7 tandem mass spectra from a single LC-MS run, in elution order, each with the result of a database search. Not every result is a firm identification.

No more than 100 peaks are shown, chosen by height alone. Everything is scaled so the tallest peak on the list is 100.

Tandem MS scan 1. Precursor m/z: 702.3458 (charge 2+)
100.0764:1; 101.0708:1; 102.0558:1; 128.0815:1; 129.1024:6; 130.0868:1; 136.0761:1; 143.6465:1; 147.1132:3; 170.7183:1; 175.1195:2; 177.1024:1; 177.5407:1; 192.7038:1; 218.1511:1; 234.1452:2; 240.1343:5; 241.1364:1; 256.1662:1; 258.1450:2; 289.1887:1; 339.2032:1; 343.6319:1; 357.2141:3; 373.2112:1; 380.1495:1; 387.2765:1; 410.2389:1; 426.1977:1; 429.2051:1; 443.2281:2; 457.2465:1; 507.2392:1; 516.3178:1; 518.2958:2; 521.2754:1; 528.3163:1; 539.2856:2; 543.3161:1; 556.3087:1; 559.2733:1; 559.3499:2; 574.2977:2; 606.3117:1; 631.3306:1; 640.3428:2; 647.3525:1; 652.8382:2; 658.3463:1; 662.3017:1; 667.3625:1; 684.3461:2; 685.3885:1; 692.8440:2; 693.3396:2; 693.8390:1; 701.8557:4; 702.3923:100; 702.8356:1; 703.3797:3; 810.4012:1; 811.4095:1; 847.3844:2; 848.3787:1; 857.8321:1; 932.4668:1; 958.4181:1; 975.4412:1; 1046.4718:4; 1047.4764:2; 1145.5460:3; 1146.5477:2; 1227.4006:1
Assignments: y1 +K = 147.1132, y2 +A = 218.1511, y3 +A = 289.1887, y6 +EDE = 662.3017, y8 +NA = 847.3844, y9 +Q = 975.4412, y10 +A = 1046.4718, y11 +V = 1145.5460, b2 +EK = 258.1450, b3 +V = 357.2141, b5 +AQ = 556.3087, y1-H2O = 129.1024, y1-NH3 = 130.0868, y9-NH3 = 958.4181, b2-H2O = 240.1343, b3-H2O = 339.2032, b4-H2O = 410.2389, b5-NH3 = 539.2856, a1 = 102.0558, a5 = 528.3163, prec-H2O^2 = 692.8440, prec-NH3^2 = 693.3396, immonium Q = 101.0708, b2-H2O iso1 = 241.1364, prec-NH3^2 iso1 = 693.8390, y10 iso1 = 1047.4764, y11 iso1 = 1146.5477
Candidate: EKVAQNAEDEAAK via the M+1 peak (confident, 99%)
PTMs: none; Elemental formula: C57H95N17O24; Matched intensity: 24%; Residues whose order the peaks leave open: E1-K2, N6-A7, E8-E10

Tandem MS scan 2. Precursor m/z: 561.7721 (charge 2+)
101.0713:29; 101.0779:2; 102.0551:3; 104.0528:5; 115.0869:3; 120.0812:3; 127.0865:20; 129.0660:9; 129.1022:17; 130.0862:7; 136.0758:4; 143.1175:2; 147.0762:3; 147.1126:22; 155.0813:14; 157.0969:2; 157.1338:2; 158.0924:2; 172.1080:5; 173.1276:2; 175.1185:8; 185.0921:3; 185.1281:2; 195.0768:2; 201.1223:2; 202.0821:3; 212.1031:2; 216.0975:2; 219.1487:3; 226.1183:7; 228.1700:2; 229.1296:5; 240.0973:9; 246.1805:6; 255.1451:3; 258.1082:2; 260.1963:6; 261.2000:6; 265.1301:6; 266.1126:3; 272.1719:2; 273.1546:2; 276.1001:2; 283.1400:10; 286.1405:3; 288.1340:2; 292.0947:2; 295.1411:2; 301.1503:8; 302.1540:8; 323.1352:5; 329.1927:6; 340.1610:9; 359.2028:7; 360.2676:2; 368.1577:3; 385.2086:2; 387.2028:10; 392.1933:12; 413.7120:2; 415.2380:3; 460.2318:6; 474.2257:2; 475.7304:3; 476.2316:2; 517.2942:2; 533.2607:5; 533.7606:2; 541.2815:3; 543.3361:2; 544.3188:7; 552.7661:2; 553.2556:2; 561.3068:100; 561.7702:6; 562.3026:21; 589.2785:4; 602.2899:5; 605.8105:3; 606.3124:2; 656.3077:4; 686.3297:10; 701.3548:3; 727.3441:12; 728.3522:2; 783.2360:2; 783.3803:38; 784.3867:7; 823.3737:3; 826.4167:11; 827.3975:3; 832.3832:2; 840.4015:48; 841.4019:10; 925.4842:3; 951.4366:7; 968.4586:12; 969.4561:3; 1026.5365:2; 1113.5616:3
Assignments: y1 +R = 175.1185, y2 +P = 272.1719, y3 +G = 329.1927, y4 +M = 460.2318, y5 +Q(deam) = 589.2785, y5^2 = 295.1411, y6 +P = 686.3297, y7 +P = 783.3803, y7^2 = 392.1933, y8 +G = 840.4015, y9 +Q = 968.4586, y10^2 +P = 533.2607, b2 +GP = 155.0813, b3 +Q = 283.1400, b4 +G = 340.1610, y1-NH3 = 158.0924, y8-NH3 = 823.3737, y9-NH3 = 951.4366, b3-H2O = 265.1301, b3-NH3 = 266.1126, b4-NH3 = 323.1352, a2 = 127.0865, a3 = 255.1451, prec-H2O^2 = 552.7661, prec-NH3^2 = 553.2556, prec^2 = 561.7702, int PQ = 226.1183, immonium Q = 101.0713, immonium M = 104.0528, y10^2 iso1 = 533.7606, y7 iso1 = 784.3867, y8 iso1 = 841.4019, y9 iso1 = 969.4561
Candidate: GPQGPPQ(deam)MGPR (confident, 99%)
PTMs: deamidation on Q7; Elemental formula: C47H75N15O15S; Matched intensity: 44%; Residues whose order the peaks leave open: none

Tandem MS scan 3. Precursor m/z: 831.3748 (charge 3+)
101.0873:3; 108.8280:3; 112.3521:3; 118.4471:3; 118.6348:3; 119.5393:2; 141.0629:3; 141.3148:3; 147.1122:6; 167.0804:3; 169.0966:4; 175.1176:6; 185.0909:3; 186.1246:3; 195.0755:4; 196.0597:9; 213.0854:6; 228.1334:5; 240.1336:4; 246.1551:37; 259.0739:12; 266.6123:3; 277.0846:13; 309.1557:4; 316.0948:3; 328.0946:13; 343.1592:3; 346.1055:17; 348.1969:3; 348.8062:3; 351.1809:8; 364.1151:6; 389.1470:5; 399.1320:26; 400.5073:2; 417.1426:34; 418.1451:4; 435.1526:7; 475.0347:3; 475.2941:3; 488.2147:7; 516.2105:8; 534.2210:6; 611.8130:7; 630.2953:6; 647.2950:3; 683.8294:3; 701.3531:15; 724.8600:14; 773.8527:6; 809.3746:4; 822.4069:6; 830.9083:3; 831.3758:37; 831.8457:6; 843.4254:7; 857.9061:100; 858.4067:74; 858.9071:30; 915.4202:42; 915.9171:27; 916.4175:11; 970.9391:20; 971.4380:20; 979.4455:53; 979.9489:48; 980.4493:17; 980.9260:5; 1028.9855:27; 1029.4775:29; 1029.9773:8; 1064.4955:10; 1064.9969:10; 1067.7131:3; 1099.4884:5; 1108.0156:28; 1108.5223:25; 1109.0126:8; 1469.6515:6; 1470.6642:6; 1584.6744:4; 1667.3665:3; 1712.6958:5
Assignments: y1 +R = 175.1176, y2 +A = 246.1551, y15^2 = 773.8527, y16^2 +A = 809.3746, y17^2 +P = 857.9061, y18^2 +D = 915.4202, y19^2 +Q = 979.4455, y20^2 +V = 1028.9855, y21^2 +A = 1064.4955, y22^2 +S = 1108.0156, b2 +EM(ox) = 277.0846, b3 +S = 364.1151, b4 +A = 435.1526, b5 +V = 534.2210, y19-NH3^2 = 970.9391, b2-CH4SO = 213.0854, b2-H2O = 259.0739, b3-H2O = 346.1055, b4-H2O = 417.1426, b5-H2O = 516.2105, int PA = 169.0966, int VQ = 228.1334, int VQD = 343.1592, b4-H2O iso1 = 418.1451, y17^2 iso1 = 858.4067, y17^2 iso2 = 858.9071, y18^2 iso1 = 915.9171, y18^2 iso2 = 916.4175, y19-NH3^2 iso1 = 971.4380, y19^2 iso1 = 979.9489, y19^2 iso2 = 980.4493, y21^2 iso1 = 1064.9969, y22^2 iso1 = 1108.5223
Candidate: EM(ox)SAVQDPASAAASQANREEADAR via the M+1 peak (probable, 90%)
PTMs: oxidation on M2; Elemental formula: C97H159N33O42S; Matched intensity: 69%; Residues whose order the peaks leave open: E1-M2, S10-D22

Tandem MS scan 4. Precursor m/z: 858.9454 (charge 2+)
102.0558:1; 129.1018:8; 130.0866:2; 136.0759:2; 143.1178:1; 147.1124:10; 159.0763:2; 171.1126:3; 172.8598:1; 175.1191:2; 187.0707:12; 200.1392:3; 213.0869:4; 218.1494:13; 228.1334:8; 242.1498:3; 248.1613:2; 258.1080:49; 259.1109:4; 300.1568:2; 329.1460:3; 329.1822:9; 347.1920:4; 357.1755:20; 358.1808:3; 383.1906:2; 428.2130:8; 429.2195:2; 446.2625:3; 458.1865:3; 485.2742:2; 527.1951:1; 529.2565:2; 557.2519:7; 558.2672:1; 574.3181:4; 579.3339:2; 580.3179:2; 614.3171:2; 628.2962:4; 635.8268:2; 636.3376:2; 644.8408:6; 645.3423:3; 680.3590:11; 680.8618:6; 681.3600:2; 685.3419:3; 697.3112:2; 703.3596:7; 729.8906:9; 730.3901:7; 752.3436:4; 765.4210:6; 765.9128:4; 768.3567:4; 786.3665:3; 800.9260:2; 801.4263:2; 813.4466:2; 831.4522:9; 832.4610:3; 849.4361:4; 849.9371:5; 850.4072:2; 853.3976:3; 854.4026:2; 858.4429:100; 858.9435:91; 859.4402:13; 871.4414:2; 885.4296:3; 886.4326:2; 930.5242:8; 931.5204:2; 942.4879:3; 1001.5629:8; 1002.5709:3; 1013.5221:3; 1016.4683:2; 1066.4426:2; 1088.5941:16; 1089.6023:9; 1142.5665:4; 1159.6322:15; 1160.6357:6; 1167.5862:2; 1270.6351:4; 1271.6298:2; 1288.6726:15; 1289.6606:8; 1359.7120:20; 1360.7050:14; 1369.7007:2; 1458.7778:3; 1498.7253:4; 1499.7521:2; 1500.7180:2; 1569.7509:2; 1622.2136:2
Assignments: y1 +K = 147.1124, y2 +A = 218.1494, y3 +E = 347.1920, y4 +V = 446.2625, y5 +Q = 574.3181, y6 +E = 703.3596, y7 +K = 831.4522, y8 +V = 930.5242, y9 +A = 1001.5629, y10 +S = 1088.5941, y11 +A = 1159.6322, y11^2 = 580.3179, y12 +E = 1288.6726, y12^2 = 644.8408, y13 +A = 1359.7120, y13^2 = 680.3590, y14 +V = 1458.7778, y14^2 = 729.8906, y15^2 +A = 765.4210, y16^2 +A = 800.9260, b2 +DA = 187.0707, b3 +A = 258.1080, b4 +V = 357.1755, b5 +A = 428.2130, b6 +E = 557.2519, b7 +A = 628.2962, b9 +SA = 786.3665, b10 +V = 885.4296, b11 +K = 1013.5221, b12 +E = 1142.5665, b13 +Q = 1270.6351, b14 +V = 1369.7007, b14^2 = 685.3419, b15 +E = 1498.7253, y1-H2O = 129.1018, y1-NH3 = 130.0866, y2-H2O = 200.1392, y3-H2O = 329.1822, y7-H2O = 813.4466, b8-H2O = 697.3112, b9-H2O = 768.3567, a2 = 159.0763, a6 = 529.2565, prec-H2O^2 = 849.4361, prec^2 = 858.4429, int AV-CO = 143.1178, int AV = 171.1126, int QV = 228.1334, int AAV = 242.1498, int VAE = 300.1568, int VKEQ = 485.2742, immonium E = 102.0558, b3 iso1 = 259.1109, b4 iso1 = 358.1808, b5 iso1 = 429.2195, y12^2 iso1 = 645.3423, y13^2 iso1 = 680.8618, y13^2 iso2 = 681.3600, y14^2 iso1 = 730.3901, y16^2 iso1 = 801.4263, y7 iso1 = 832.4610, prec-H2O^2 iso1 = 849.9371, prec^2 iso1 = 858.9435, prec^2 iso2 = 859.4402, b10 iso1 = 886.4326, y8 iso1 = 931.5204, y9 iso1 = 1002.5709, y10 iso1 = 1089.6023, y11 iso1 = 1160.6357, b13 iso1 = 1271.6298, y13 iso1 = 1360.7050
Candidate: DAAVAEASAVKEQVEAK via the M+1 peak (confident, 99%)
PTMs: none; Elemental formula: C72H122N20O28; Matched intensity: 90%; Residues whose order the peaks leave open: none

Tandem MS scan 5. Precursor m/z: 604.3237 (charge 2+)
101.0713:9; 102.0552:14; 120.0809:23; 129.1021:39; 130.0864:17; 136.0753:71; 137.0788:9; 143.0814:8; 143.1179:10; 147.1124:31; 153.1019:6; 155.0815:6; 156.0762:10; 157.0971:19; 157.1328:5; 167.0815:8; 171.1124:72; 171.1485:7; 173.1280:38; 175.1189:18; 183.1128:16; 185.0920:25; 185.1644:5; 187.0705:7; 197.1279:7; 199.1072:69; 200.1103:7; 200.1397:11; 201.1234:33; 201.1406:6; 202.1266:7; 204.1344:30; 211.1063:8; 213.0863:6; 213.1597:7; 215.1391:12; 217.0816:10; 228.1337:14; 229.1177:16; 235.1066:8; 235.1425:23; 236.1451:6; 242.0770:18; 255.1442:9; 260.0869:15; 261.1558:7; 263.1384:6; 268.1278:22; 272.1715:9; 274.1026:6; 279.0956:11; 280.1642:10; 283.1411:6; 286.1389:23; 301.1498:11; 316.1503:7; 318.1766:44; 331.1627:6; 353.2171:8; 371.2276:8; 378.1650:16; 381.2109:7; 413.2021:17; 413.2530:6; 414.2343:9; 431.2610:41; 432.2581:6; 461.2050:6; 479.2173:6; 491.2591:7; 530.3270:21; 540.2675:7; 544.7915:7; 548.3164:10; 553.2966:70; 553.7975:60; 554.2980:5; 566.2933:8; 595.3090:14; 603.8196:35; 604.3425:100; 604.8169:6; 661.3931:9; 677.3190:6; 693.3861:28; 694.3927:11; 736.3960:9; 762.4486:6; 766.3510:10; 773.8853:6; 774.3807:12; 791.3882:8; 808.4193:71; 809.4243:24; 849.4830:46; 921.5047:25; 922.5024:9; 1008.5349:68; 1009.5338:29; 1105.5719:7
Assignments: y1 +K = 147.1124, y2 +G = 204.1344, y3 +N = 318.1766, y4 +L = 431.2610, y5 +V = 530.3270, y6 +Y = 693.3861, y7 +D = 808.4193, y8 +I = 921.5047, y9 +S = 1008.5349, y10^2 +P = 553.2966, b2 +TP = 199.1072, b3 +S = 286.1389, b6 +IDY = 677.3190, y1-H2O = 129.1021, y1-NH3 = 130.0864, y3-NH3 = 301.1498, y4-H2O = 413.2530, y4-NH3 = 414.2343, y7-NH3 = 791.3882, b3-H2O = 268.1278, b4-H2O = 381.2109, a2 = 171.1124, prec-NH3^2 = 595.3090, prec^2 = 603.8196, int PS-CO = 157.0971, int PS-H2O = 167.0815, int SI-CO = 173.1280, int SI-H2O = 183.1128, int PS = 185.0920, int VL-CO = 185.1644, int LN-CO = 200.1397, int SI = 201.1234, int VL = 213.1597, int LN = 228.1337, int ID = 229.1177, int YV-CO = 235.1425, int YV = 263.1384, int DY = 279.0956, int SID = 316.1503, int DYV = 378.1650, int PSID = 413.2021, immonium Y = 136.0753, immonium Y iso1 = 137.0788, b2 iso1 = 200.1103, int SI iso1 = 202.1266, int YV-CO iso1 = 236.1451, y10^2 iso1 = 553.7975, y10^2 iso2 = 554.2980, y6 iso1 = 694.3927, y7 iso1 = 809.4243, y8 iso1 = 922.5024, y9 iso1 = 1009.5338
Candidate: TPSIDYVLNGK via the M+1 peak (confident, 99%)
PTMs: none; Elemental formula: C54H87N13O18; Matched intensity: 70%; Residues whose order the peaks leave open: none

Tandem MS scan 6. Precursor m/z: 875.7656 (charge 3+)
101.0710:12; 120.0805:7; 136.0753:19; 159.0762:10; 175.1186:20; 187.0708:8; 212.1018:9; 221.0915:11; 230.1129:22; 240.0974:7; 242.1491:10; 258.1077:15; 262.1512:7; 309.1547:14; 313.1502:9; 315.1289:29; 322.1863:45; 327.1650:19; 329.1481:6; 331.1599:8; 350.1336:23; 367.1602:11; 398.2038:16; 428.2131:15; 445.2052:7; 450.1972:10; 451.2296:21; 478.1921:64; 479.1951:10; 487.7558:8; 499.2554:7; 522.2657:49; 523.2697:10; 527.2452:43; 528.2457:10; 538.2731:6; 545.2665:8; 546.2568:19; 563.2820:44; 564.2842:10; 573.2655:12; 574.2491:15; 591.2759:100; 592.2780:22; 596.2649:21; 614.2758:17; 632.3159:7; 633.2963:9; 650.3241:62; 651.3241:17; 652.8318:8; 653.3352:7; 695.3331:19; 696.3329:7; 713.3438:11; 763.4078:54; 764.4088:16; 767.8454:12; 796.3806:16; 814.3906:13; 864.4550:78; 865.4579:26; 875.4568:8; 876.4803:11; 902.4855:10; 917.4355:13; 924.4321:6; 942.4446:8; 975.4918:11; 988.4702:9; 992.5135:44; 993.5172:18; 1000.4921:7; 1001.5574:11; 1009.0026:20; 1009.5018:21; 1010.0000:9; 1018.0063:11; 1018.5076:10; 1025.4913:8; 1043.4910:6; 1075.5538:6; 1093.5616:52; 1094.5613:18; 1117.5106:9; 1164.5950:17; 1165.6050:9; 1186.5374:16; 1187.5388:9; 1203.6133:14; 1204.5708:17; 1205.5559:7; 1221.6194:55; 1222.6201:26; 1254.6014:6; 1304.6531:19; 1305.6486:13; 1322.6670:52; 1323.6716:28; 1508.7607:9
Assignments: y1 +R = 175.1186, y2 +F = 322.1863, y3 +E = 451.2296, y4 +A = 522.2657, y5 +Q = 650.3241, y6 +I = 763.4078, y7 +T = 864.4550, y8 +Q = 992.5135, y9 +T = 1093.5616, y10 +A = 1164.5950, y11 +G = 1221.6194, y12 +T = 1322.6670, y14 +SV = 1508.7607, y19^2 = 1018.0063, b2 +YG = 221.0915, b3 +E = 350.1336, b4 +Q = 478.1921, b5 +I = 591.2759, b8 +PTQ = 917.4355, b9 +A = 988.4702, b10 +E = 1117.5106, y5-H2O = 632.3159, y5-NH3 = 633.2963, y8-NH3 = 975.4918, y8-H2O^2 = 487.7558, y9-H2O = 1075.5538, y9-H2O^2 = 538.2731, y11-H2O = 1203.6133, y12-H2O = 1304.6531, y12-H2O^2 = 652.8318, y19-H2O^2 = 1009.0026, b5-H2O = 573.2655, b5-NH3 = 574.2491, b11-H2O = 1186.5374, a4 = 450.1972, a5 = 563.2820, int TG = 159.0762, int GE = 187.0708, int TQ-H2O = 212.1018, int TQ = 230.1129, int EQ-H2O = 240.0974, int QI = 242.1491, int EQ = 258.1077, int PTQ-H2O = 309.1547, int TQT-H2O = 313.1502, int GEQ = 315.1289, int PTQ = 327.1650, int TQT = 331.1599, int PTQA = 398.2038, int GEQI = 428.2131, int PTQAE = 527.2452, int PTQAES = 614.2758, immonium Q = 101.0710, immonium F = 120.0805, immonium Y = 136.0753, b4 iso1 = 479.1951, y4 iso1 = 523.2697, int PTQAE iso1 = 528.2457, a5 iso1 = 564.2842, b5 iso1 = 592.2780, y5 iso1 = 651.3241, y12-H2O^2 iso1 = 653.3352, y6 iso1 = 764.4088, y7 iso1 = 865.4579, y8 iso1 = 993.5172, y19-H2O^2 iso1 = 1009.5018, y19-H2O^2 iso2 = 1010.0000, y19^2 iso1 = 1018.5076, y9 iso1 = 1094.5613, y10 iso1 = 1165.6050, b11-H2O iso1 = 1187.5388, y11 iso1 = 1222.6201, y12-H2O iso1 = 1305.6486, y12 iso1 = 1323.6716
Candidate: YGEQIPTQAESVTGATQTIQAEFR (confident, 99%)
PTMs: none; Elemental formula: C113H177N31O41; Matched intensity: 85%; Peptide ends: one end was not made by the enzyme; Residues whose order the peaks leave open: Y1-G2, P6-Q8, S11-V12

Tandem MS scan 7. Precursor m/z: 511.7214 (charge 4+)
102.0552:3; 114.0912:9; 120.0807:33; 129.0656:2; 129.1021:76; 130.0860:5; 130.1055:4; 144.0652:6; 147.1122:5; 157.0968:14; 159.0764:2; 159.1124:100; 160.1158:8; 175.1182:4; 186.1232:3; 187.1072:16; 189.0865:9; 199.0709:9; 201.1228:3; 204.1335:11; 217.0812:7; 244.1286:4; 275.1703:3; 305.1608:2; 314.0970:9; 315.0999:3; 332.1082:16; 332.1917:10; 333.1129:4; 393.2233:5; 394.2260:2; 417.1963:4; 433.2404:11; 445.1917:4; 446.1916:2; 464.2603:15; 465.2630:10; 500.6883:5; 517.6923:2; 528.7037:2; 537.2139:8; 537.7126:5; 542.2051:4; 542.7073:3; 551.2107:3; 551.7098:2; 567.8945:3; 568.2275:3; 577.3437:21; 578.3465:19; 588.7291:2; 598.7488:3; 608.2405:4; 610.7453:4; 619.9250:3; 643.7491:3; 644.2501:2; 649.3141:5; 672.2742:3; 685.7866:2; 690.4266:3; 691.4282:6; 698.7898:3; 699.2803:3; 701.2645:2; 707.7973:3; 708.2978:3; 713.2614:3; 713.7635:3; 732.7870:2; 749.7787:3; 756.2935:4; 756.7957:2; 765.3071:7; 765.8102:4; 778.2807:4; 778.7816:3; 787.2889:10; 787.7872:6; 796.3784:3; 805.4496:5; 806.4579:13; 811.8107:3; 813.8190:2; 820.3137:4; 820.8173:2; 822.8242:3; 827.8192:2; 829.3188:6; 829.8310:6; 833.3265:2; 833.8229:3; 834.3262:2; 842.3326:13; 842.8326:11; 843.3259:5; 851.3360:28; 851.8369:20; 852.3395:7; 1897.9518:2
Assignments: -
Candidate: unidentified

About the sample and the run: The sample is from Marchantia polymorpha. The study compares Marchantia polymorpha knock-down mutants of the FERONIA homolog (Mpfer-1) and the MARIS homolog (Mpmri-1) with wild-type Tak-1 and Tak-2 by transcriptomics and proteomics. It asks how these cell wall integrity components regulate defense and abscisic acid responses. Sample details: run type: fraction series; material: thallus with rhizoids; pooled conditions: Tak-1, Tak-2, Mpfer-1, Mpmri-1; extract: strong cation exchange fractionation; fraction: SCX fraction 5. Digestion: trypsin. Instrument: Q Exactive Plus, HCD.